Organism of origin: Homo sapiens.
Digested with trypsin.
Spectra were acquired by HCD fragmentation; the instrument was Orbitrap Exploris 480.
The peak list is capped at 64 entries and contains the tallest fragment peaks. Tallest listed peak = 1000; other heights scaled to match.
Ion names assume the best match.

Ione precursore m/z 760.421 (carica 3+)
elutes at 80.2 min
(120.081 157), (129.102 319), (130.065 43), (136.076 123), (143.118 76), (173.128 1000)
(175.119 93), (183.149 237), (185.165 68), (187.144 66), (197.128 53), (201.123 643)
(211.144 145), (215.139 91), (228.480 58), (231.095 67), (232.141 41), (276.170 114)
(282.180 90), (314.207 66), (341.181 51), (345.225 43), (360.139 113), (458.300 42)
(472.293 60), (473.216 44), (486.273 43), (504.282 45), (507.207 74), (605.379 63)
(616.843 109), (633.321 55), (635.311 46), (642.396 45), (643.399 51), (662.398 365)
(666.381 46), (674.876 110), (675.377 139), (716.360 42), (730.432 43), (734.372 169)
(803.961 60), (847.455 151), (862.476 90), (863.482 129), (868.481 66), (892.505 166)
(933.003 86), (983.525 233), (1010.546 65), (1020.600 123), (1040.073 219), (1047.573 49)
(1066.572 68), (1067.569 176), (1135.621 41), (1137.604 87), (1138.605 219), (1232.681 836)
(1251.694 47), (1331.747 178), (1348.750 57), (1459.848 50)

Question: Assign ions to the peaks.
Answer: 173.128 a2 | 1232.681 y11 | 201.123 b2 | 662.398 y6 | 983.525 y17 2+ | 1040.073 y18 2+ | 1331.747 y12 | 892.505 y8 | 120.081 imm F | 1020.600 y9 | 276.170 internal-FK | 360.139 internal-TEE | 616.843 y11 2+ | 175.119 y1 | 215.139 internal-IT | 933.003 y16 2+ | 507.207 internal-TEEF | 231.095 internal-TE | 868.481 y15 2+ | 314.207 b3 | 187.144 internal-IT-CO | 605.379 y5 | 472.293 internal-FKVP | 803.961 y14 2+ | 197.128 internal-VP | 341.181 internal-PDK | 1459.848 y13 | 1047.573 b9 | 666.381 y12 2+ | 504.282 internal-EFKV | 730.432 y13 2+ | 345.225 y3 | 1135.621 y10 | 232.141 y2

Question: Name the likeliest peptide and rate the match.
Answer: TVITEEFKVPDKMVGFIIGR (99%)
Probably co-isolated: AVPLAGFGYGLPISR (2+), giving 642.396 y6 | 862.476 y8 | 1066.572 y10 | 1137.604 y11